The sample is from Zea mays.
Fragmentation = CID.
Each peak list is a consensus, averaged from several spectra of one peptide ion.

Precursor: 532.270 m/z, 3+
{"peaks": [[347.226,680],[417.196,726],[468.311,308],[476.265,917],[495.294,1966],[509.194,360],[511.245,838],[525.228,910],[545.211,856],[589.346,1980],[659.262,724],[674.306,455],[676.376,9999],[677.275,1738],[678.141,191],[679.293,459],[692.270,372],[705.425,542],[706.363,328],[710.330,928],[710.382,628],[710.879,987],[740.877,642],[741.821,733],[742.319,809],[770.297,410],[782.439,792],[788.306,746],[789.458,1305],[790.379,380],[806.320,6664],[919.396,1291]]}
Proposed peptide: GGFKDGDEISLESLK
Probability correct: 99%
PTMs: none; Elemental formula: C69H111N17O26; Theoretical neutral mass: 1593.7886 Da; Share of listed intensity explained: 67%; Bond coverage: 7 of 14; Residues the ladder does not order: F3-D7, S13-K15
Marked peaks: 347.226 -> y3, 417.196 -> int(SLES), 476.265 -> y4, 589.346 -> y5, 659.262 -> b7-H2O, 676.376 -> y6, 677.275 -> b7, 740.877 -> y13^2+, 788.306 -> b8-H2O, 789.458 -> y7, 806.320 -> b8, 919.396 -> b9